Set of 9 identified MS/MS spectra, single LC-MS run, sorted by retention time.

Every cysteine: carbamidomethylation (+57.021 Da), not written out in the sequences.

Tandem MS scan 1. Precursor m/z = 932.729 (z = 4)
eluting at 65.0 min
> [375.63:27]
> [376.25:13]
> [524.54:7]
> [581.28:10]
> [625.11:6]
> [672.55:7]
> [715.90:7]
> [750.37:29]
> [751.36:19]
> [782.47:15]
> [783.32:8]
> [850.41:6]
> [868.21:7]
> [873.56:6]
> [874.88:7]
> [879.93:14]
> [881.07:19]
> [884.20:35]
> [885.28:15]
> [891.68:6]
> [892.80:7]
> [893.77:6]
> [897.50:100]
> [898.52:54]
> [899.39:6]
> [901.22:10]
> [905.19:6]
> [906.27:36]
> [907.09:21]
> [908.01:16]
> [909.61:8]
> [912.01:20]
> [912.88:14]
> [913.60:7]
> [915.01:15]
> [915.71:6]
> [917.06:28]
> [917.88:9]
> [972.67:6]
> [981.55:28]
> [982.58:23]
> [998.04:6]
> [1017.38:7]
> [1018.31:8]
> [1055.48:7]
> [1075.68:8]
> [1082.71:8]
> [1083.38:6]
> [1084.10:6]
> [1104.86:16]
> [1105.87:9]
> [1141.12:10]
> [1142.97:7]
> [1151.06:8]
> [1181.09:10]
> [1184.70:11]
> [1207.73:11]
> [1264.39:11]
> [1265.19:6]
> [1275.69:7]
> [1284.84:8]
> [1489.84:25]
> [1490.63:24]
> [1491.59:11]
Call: (+42.01)-M(+15.99)NLSAAHHQISLSDGNNIPLIGLGTYSDPRPVPGK (prob. 90%)
Bond coverage: 5 of 34
Marked peaks: [(581.28, "b10^2"), (750.37, "y7"), (782.47, "b14^2"), (884.20, "y17^2"), (972.67, "b18-H2O^2"), (981.55, "b18^2"), (1075.68, "y31^3"), (1083.38, "y21^2"), (1489.84, "b28^2")]

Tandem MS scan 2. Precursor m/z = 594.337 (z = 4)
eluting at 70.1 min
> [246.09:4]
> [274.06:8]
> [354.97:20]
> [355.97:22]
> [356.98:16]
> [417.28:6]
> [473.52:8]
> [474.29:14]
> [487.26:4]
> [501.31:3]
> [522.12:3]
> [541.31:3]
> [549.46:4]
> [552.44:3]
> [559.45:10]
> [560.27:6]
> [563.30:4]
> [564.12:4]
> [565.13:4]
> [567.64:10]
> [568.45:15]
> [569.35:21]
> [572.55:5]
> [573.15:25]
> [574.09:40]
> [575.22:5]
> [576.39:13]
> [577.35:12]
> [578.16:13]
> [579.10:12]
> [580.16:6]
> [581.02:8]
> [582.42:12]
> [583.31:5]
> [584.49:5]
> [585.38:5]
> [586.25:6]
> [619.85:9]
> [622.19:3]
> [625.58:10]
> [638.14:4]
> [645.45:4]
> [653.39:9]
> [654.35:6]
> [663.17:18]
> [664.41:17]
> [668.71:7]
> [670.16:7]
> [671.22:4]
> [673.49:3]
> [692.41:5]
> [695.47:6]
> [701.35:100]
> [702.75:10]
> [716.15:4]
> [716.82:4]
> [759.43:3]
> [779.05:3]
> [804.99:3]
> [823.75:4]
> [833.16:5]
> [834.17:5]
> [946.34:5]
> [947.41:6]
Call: SWNIQALVHSTVGQSLPAPLKK (prob. 90%)
Bond coverage: 5 of 21
Marked peaks: [(246.09, "a2"), (274.06, "b2"), (501.31, "b4"), (569.35, "y11^2"), (625.58, "y18^3"), (653.39, "y6"), (663.17, "y19^3 or y13^2"), (701.35, "y20^3"), (804.99, "b15^2")]

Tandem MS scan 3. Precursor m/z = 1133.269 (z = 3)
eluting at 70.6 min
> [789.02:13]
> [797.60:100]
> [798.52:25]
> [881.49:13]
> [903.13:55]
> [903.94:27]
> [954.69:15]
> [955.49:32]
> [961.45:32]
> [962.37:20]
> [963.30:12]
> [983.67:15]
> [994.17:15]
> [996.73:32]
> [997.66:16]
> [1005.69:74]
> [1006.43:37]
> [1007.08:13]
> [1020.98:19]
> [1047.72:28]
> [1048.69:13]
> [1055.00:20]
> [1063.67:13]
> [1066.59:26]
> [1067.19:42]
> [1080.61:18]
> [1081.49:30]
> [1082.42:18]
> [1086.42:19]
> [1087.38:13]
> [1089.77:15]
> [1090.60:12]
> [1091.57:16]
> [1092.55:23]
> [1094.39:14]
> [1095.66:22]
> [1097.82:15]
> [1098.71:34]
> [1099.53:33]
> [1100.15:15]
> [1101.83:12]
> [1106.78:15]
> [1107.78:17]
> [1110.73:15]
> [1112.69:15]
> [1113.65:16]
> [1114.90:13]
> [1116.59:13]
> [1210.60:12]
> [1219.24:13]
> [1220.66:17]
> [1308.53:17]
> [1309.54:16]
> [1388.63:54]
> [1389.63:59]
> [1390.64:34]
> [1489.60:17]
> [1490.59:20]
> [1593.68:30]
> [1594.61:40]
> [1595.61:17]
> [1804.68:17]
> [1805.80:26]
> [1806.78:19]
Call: KRPIHLSFDVDGLDPAFTPATGTPVLGGLSYR (prob. 90%)
Bond coverage: 9 of 31
Marked peaks: [(797.60, "b14^2"), (881.49, "b16^2"), (903.13, "y18^2"), (955.49, "b17^2"), (961.45, "y9"), (962.37, "y9+i"), (1005.69, "b18^2"), (1006.43, "y29^3"), (1020.98, "b30^3"), (1080.61, "b20-H2O^2"), (1089.77, "b20^2"), (1219.24, "b23^2"), (1220.66, "y12"), (1308.53, "b11"), (1309.54, "b11+i"), (1388.63, "y14"), (1489.60, "y15"), (1593.68, "b14"), (1804.68, "y18")]

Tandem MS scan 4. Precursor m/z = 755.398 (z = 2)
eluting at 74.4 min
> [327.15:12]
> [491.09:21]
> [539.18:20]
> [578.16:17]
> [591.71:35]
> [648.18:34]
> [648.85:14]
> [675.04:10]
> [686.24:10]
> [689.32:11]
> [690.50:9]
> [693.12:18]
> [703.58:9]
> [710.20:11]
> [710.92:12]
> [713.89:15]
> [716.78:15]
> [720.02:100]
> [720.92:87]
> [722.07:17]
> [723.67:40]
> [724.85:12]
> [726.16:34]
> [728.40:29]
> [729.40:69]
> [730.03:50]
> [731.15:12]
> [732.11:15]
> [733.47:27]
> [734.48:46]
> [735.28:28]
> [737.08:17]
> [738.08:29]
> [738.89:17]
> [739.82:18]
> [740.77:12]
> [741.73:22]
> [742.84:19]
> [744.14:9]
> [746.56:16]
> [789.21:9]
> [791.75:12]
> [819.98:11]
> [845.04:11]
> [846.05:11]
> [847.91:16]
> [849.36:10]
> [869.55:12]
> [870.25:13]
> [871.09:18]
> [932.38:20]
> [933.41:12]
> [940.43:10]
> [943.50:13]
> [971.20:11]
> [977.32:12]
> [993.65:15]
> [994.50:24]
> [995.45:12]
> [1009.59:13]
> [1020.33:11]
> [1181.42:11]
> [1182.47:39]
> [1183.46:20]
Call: FSLSILRDWGMGK (prob. 90%)
Bond coverage: 3 of 12
Marked peaks: [(578.16, "y5"), (693.12, "y6"), (746.56, "precursor-H2O^2"), (849.36, "y7"), (932.38, "b8"), (933.41, "b8+i")]

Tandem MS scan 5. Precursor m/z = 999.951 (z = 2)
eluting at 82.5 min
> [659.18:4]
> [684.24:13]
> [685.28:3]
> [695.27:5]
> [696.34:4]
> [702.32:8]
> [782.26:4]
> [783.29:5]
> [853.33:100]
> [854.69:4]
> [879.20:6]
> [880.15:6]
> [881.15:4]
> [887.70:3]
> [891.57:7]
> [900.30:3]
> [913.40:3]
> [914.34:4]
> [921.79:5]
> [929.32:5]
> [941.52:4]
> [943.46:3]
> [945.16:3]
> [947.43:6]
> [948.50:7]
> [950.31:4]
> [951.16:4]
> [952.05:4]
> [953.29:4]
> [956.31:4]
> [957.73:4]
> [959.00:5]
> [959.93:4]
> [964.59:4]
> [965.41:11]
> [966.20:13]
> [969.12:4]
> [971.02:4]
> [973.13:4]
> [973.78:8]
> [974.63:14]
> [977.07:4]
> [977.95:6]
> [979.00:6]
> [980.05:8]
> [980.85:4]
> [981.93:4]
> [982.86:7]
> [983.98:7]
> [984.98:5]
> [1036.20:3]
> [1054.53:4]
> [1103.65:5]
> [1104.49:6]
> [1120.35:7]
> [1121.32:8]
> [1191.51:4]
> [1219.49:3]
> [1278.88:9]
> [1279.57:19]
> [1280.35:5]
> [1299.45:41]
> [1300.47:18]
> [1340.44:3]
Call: SLM(+15.99)PDVYQAVCEGTWNL (prob. 90%)
Bond coverage: 3 of 16
Marked peaks: [(659.18, "b6"), (702.32, "y6-NH3"), (879.20, "y7"), (950.31, "b8"), (1120.35, "b10"), (1340.44, "y11")]

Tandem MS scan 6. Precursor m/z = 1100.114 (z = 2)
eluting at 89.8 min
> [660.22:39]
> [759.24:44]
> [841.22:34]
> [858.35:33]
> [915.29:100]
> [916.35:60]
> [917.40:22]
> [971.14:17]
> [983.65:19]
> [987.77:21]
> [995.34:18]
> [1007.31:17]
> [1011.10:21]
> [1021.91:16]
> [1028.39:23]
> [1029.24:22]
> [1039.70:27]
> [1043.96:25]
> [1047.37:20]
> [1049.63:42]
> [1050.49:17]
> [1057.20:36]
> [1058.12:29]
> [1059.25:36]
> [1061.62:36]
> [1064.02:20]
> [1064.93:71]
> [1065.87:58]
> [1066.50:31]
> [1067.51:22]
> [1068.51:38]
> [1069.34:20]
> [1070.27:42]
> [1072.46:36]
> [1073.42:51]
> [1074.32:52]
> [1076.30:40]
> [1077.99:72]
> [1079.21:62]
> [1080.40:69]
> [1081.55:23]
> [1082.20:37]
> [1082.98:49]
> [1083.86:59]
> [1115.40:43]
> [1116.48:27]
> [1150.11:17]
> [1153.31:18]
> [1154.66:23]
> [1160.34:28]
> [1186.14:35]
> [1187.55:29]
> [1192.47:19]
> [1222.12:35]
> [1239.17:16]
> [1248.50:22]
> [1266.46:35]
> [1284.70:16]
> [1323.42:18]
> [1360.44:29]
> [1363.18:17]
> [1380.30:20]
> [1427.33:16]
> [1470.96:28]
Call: IISLDASEALASLGVVDVVTAR (prob. 90%)
Bond coverage: 6 of 21
Marked peaks: [(660.22, "y6"), (759.24, "y7"), (858.35, "y8"), (915.29, "y9"), (916.35, "y9+i"), (995.34, "b10-H2O"), (1028.39, "y10"), (1115.40, "y11"), (1116.48, "y11+i"), (1153.31, "b12-H2O"), (1284.70, "b13"), (1323.42, "b14-H2O")]

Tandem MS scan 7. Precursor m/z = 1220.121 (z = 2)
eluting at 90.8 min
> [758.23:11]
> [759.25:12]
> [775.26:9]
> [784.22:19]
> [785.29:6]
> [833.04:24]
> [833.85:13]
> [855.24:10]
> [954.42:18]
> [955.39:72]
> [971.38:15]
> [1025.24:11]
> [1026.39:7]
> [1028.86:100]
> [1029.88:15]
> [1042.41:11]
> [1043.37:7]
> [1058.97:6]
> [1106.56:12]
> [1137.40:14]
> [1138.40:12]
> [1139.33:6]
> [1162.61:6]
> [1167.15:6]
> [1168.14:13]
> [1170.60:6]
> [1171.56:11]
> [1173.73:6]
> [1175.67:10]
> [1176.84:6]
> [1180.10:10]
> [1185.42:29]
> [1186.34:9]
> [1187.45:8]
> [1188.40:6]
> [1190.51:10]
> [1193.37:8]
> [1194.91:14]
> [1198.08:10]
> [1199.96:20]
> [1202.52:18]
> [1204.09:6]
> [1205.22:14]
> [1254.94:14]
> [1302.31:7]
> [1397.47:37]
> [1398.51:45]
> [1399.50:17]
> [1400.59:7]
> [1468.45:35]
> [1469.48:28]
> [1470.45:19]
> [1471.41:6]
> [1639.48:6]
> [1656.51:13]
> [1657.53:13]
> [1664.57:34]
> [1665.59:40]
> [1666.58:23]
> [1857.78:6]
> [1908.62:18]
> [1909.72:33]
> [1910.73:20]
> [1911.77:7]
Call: NLGVFPFPVAPYPYQLCAVMR (prob. 99%)
Bond coverage: 8 of 20
Marked peaks: [(758.23, "b7-NH3"), (775.26, "b7"), (784.22, "y13^2"), (833.04, "y14^2"), (855.24, "b8-NH3"), (954.42, "b9-NH3"), (955.39, "y16^2"), (971.38, "b9"), (1025.24, "b10-NH3"), (1026.39, "b10-NH3+i"), (1028.86, "y17^2"), (1042.41, "b10"), (1043.37, "b10+i"), (1106.56, "y19^2"), (1137.40, "y9"), (1138.40, "y9+i"), (1302.31, "b12"), (1397.47, "y11"), (1468.45, "y12"), (1469.48, "y12+i"), (1664.57, "y14"), (1665.59, "y14+i"), (1908.62, "y16")]

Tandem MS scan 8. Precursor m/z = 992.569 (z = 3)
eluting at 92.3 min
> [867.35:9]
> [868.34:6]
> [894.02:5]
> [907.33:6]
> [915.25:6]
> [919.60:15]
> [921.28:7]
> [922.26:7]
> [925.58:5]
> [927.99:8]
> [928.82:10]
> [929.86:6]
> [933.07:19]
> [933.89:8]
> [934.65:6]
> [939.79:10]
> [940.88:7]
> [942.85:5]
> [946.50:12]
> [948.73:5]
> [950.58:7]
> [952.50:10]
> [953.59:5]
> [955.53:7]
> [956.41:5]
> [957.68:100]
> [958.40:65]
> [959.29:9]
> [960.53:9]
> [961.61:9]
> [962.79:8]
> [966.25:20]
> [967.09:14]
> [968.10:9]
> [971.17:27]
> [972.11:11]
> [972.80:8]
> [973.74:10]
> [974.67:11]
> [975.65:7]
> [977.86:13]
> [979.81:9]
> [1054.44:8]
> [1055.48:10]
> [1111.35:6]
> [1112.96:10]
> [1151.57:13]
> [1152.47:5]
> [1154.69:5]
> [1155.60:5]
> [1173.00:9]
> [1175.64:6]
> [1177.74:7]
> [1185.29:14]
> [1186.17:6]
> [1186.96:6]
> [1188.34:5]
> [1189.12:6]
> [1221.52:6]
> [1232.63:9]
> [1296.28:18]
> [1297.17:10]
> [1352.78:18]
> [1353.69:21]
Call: LKPEIKDVTEQLNLVTTWLQLQIPR (prob. 90%)
Bond coverage: 4 of 24
Marked peaks: [(867.35, "y7"), (868.34, "y7+i"), (1055.48, "b18^2"), (1154.69, "y9"), (1296.28, "b22^2"), (1352.78, "b23^2")]

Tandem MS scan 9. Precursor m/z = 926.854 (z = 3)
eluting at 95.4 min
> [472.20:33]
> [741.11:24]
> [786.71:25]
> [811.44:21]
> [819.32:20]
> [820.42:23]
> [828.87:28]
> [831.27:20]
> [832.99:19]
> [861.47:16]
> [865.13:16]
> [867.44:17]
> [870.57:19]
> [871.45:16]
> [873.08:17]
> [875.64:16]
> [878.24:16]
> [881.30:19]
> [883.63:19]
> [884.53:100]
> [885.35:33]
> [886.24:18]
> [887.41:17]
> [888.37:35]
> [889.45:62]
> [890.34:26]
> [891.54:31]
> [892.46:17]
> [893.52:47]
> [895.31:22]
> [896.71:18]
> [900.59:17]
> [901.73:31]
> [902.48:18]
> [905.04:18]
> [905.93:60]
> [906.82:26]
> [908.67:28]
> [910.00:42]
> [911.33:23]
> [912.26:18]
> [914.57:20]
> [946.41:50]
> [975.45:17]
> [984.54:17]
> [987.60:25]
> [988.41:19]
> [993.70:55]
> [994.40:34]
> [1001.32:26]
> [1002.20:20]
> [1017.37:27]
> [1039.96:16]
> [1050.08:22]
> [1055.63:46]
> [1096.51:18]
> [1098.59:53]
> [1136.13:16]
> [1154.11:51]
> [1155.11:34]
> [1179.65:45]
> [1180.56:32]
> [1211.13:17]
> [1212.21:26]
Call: LPFPIIDDKGRDLAILLGMLDPVEK (prob. 90%)
Bond coverage: 9 of 24
Marked peaks: [(472.20, "y4"), (741.11, "b13^2"), (831.27, "y7"), (832.99, "b15^2 or y15-H2O^2"), (870.57, "y16^2"), (888.37, "y8"), (889.45, "b16^2 or y24^3"), (911.33, "b8"), (912.26, "b8+i"), (946.41, "b17^2"), (1001.32, "y9"), (1002.20, "y9+i"), (1039.96, "b19^2"), (1154.11, "b21^2"), (1211.13, "y22^2")]

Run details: Experimental condition: material: liver. Digest: trypsin. Acquired with CID fragmentation. Fragments were measured at unit resolution, so match them within 0.5 m/z.